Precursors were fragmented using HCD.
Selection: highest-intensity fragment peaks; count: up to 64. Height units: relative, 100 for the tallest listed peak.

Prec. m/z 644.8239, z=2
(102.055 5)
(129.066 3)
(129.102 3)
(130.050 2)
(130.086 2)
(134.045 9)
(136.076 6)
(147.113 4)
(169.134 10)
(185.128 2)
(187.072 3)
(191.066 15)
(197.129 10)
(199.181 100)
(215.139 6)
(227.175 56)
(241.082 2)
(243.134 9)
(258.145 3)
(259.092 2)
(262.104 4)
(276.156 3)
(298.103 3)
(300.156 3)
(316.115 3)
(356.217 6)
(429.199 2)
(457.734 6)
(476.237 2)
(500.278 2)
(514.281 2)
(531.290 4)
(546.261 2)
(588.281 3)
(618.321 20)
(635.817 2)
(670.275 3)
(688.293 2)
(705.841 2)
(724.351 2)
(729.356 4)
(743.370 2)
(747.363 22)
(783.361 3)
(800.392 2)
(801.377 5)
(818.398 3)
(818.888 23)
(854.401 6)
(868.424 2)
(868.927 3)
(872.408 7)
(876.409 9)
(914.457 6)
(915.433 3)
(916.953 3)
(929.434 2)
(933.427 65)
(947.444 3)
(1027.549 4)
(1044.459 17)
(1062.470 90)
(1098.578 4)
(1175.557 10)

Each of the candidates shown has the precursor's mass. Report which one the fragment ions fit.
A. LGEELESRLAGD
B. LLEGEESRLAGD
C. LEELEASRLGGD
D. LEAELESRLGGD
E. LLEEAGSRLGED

B.

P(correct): 99%
What each peak is: immonium E = 102.06, internal AG = 129.07, y1 = 134.05, internal LA = 185.13, internal EG = 187.07, y2 = 191.07, a2 = 199.18, internal LE-CO = 215.14, b2 = 227.18, internal EE-H2O = 241.08, internal LE = 243.13, internal EE = 259.09, y3 = 262.10, internal EGE-H2O = 298.10, internal LEG = 300.16, internal EGE = 316.12, b3 = 356.22, internal LEGE = 429.20, b8++ = 457.73, b9++ = 514.28, y5 = 531.29, y11++ = 588.28, y6 = 618.32, p-H2O++ = 635.82, y7-H2O = 729.36, y7 = 747.36, y8 = 876.41, b8 = 914.46, y9 = 933.43, b9 = 1027.55, y10-H2O = 1044.46, y10 = 1062.47, b10 = 1098.58, y11 = 1175.56